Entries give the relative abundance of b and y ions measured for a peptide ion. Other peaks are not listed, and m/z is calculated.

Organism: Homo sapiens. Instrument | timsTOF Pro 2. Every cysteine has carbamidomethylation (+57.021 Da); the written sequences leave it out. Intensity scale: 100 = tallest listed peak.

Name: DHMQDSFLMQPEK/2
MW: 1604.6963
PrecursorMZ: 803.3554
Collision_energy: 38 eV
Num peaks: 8
253.093 58 b2
373.208 100 y3
384.134 55 b3
627.219 43 b5
632.307 34 y5
745.391 16 y6
979.492 37 y8
1094.519 18 y9

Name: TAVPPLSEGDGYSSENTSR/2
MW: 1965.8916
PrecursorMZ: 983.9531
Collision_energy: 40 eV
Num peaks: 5
272.160 100 b3
693.316 98 y6
780.348 76 y7
1172.481 56 y11
1187.558 54 b12

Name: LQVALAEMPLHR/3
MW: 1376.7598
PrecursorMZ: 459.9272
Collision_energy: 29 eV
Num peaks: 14
242.150 92 b2
341.218 39 b3
412.255 41 b4
425.262 38 y3
427.221 67 y7++
483.763 56 y8++
522.315 100 y4
596.377 38 b6
653.355 62 y5
782.398 45 y6
853.435 81 y7
856.460 32 b8
966.519 46 y8
1037.556 36 y9